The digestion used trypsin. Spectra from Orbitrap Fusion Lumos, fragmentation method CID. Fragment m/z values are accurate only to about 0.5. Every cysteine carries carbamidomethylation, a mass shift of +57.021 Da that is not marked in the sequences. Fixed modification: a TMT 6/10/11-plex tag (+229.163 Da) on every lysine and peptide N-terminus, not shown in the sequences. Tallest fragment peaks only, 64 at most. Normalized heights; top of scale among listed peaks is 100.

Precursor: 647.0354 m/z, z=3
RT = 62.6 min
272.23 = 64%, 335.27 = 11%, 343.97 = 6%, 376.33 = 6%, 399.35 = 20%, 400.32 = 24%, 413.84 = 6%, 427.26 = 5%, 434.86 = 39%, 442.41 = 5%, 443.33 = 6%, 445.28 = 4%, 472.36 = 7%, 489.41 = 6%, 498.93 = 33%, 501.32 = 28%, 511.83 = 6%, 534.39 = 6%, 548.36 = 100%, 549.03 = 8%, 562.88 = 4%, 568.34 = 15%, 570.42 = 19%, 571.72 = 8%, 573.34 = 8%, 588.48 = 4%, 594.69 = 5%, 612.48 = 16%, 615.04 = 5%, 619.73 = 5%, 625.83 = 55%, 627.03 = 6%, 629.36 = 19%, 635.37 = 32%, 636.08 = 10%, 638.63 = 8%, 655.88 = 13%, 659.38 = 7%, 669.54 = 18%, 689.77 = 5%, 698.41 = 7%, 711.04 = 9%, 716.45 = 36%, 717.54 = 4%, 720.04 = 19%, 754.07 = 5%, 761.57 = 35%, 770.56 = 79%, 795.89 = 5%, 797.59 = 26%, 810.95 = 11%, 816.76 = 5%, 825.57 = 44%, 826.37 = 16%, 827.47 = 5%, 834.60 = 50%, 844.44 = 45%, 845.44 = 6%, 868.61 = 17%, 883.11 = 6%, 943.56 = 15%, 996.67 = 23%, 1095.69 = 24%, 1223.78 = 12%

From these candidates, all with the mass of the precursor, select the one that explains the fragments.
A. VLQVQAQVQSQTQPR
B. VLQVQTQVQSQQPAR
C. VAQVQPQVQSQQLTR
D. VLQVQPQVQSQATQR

Answer: A
Matched ions (b and y): 18 for A, 7 for B, 3 for C and 6 for D.

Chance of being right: 99%
Labelled peaks:
272.23  y2
335.27  b4^2+
399.35  b5^2+
400.32  y3
413.84  y7-18^2+
434.86  b6^2+
442.41  b2
472.36  y8^2+
498.93  b7^2+
501.32  y4
548.36  b8^2+
562.88  y10-18^2+
570.42  b3
571.72  y10^2+
612.48  b9^2+
629.36  y5
636.08  y11^2+
655.88  b10^2+
669.54  b4
698.41  y6-18
711.04  b11-18^2+
716.45  y6
717.54  y6 13C
720.04  b11^2+
761.57  b12-18^2+
770.56  b12^2+
797.59  b5
825.57  b13-18^2+
834.60  b13^2+
844.44  y7
845.44  y7 13C
868.61  b6
883.11  b14^2+
943.56  y8
996.67  b7
1095.69  b8
1223.78  b9